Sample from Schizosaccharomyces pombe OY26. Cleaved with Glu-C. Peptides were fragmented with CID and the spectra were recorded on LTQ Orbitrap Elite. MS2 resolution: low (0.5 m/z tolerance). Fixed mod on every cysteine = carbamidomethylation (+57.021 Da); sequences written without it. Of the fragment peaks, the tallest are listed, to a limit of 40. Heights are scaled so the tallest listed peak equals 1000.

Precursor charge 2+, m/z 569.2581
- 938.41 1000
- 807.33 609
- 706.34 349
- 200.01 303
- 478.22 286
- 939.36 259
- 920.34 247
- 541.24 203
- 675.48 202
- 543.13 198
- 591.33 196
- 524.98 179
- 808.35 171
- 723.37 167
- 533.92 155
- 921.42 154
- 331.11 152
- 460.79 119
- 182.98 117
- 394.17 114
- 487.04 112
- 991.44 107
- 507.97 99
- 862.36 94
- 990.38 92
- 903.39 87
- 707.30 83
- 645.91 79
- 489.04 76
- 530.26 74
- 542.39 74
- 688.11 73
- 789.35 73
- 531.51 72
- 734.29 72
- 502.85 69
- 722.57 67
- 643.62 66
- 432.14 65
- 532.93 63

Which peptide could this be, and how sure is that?
  AQMTDLKDSE (0.99)

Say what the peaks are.
b2-NH3 at 182.98, b2 at 200.01, b3 at 331.11, b4 at 432.14, y8-H2O++ at 460.79, y4 at 478.22, b5-NH3 at 530.26, y9++ at 533.92, y5 at 591.33, y6 at 706.34, y6 isotope at 707.30, y7-H2O at 789.35, y7 at 807.33, y7 isotope at 808.35, b8 at 903.39, y8-H2O at 920.34, y8 at 938.41, y8 isotope at 939.36, b9 at 990.38

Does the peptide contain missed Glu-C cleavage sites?
No missed cleavages.

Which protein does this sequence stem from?
Microtubule integrity protein mal3 (mal3, Q10113), residues 271 to 280.